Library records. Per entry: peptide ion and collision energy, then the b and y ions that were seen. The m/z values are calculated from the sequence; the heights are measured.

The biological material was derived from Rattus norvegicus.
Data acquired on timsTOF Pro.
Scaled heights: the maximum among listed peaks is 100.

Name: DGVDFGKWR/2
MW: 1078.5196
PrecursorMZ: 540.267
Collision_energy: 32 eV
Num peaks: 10
272.124 30 b3
361.198 23 y2
387.151 35 b4
489.293 23 y3
546.315 41 y4
591.241 37 b6
693.383 69 y5
719.336 25 b7
808.410 100 y6
907.478 20 y7

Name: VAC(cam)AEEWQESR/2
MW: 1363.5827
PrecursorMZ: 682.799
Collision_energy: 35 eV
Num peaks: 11
331.143 23 b3
391.194 100 y3
519.252 48 y4
531.223 39 b5
660.266 35 b6
705.331 62 y5
834.374 30 y6
963.417 70 y7
1034.454 27 y8
1194.484 53 y9
1265.521 21 y10

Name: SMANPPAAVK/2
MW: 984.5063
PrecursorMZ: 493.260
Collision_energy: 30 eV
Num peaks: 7
290.117 5 b3
317.218 12 y3
388.255 20 y4
485.308 42 y5
582.361 100 y6
696.404 34 y7
767.441 24 y8

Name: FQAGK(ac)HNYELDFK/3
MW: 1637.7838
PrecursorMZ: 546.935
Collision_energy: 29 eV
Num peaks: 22
276.134 36 b2
294.181 39 y2
347.171 43 b3
409.208 52 y3
413.204 24 b7++
522.292 28 y4
533.254 54 y8++
559.257 31 b9++
574.298 19 b5
618.306 18 y9++
646.817 44 y10++
651.335 8 y5
673.312 22 b11++
682.336 100 y11++
711.357 34 b6
746.365 38 y12++
746.846 28 b12++
814.398 14 y6
825.400 11 b7
928.441 16 y7
1065.500 18 y8
1345.617 13 b11

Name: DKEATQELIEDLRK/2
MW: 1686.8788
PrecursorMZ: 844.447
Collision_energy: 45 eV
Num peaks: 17
244.129 79 b2
303.214 58 y2
373.172 85 b3
416.298 100 y3
444.209 88 b4
531.325 64 y4
545.257 57 b5
660.367 55 y5
673.315 41 b6
773.452 38 y6
802.358 84 b7
886.536 91 y7
915.442 49 b8
1015.578 44 y8
1143.637 44 y9
1244.684 22 y10
1315.722 28 y11

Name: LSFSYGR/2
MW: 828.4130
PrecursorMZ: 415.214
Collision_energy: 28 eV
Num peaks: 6
232.140 16 y2
395.204 23 y3
482.236 68 y4
629.304 86 y5
655.309 28 b6
716.336 100 y6

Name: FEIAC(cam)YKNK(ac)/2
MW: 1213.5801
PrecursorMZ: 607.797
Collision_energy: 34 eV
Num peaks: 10
277.118 48 b2
390.202 37 b3
431.261 29 y3
461.239 28 b4
594.325 58 y4
754.355 48 y5
784.333 24 b6
825.392 100 y6
938.476 30 y7
1067.519 30 y8

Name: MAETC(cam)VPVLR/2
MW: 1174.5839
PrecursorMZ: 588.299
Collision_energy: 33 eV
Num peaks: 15
203.085 7 b2
288.203 5 y2
332.127 5 b3
387.271 5 y3
433.175 11 b4
484.324 100 y4
583.393 34 y5
593.206 3 b5
692.274 11 b6
743.423 52 y6
844.471 86 y7
888.395 5 b8
973.514 52 y8
1001.479 3 b9
1044.551 20 y9

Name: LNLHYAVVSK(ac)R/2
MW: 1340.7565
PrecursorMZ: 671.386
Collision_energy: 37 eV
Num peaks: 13
345.224 58 y2
432.257 49 y3
478.277 51 b4
531.325 49 y4
630.393 44 y5
641.341 42 b5
701.430 86 y6
712.378 49 b6
811.446 10 b7
864.494 100 y7
910.515 36 b8
1001.553 65 y8
1114.637 73 y9

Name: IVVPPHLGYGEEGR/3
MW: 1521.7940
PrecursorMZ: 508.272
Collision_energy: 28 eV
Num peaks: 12
213.160 19 b2
490.226 31 y4
509.241 74 y9++
557.767 90 y10++
606.294 100 y11++
655.828 26 y12++
710.310 32 y6
767.332 53 y7
880.416 11 y8
1017.475 19 y9
1114.528 18 y10
1211.580 21 y11